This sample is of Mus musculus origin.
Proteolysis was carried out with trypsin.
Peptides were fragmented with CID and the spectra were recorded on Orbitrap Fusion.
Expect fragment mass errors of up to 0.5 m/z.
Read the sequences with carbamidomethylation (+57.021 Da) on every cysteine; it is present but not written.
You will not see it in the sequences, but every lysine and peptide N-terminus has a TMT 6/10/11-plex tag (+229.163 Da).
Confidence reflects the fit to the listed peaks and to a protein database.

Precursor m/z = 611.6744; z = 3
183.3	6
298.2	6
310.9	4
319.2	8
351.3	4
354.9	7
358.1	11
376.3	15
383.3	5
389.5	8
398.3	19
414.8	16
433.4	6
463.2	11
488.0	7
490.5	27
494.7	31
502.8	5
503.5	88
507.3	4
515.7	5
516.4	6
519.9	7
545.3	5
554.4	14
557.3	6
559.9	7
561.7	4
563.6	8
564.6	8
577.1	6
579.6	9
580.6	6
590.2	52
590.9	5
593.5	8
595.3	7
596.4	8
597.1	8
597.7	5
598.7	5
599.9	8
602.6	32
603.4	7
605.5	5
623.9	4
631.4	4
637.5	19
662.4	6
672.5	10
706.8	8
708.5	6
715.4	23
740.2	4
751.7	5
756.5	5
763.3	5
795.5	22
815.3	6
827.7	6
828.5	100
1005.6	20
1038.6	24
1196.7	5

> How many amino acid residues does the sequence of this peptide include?
12 residues.

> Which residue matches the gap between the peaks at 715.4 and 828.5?
With a residue mass of 113.1, leucine or isoleucine (L/I) matches the gap of 113.1.

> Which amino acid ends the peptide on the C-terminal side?
K (lysine).

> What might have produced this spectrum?
QNGWLPISAM[+15.9949]NK (99%)

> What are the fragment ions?
- y3++, 319.2
- y4++, 354.9
- y1, 376.3
- y5++, 398.3
- b5++, 414.8
- b6++, 463.2
- y2, 490.5
- y7++, 503.5
- b7++, 519.9
- b8-H2O++, 554.4
- y8++, 559.9
- b8++, 563.6
- b9-H2O++, 590.2
- y3, 637.5
- b10++ or y10-H2O++, 672.5
- y4, 708.5
- b4, 715.4
- y5, 795.5
- b5, 828.5
- y7, 1005.6
- b7, 1038.6
- b9, 1196.7

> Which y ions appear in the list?
y1, y2, y3, y4, y5, y7 and y8.

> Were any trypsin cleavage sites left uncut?
No site was missed.

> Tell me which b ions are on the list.
b4, b5, b6, b7, b8 and b9.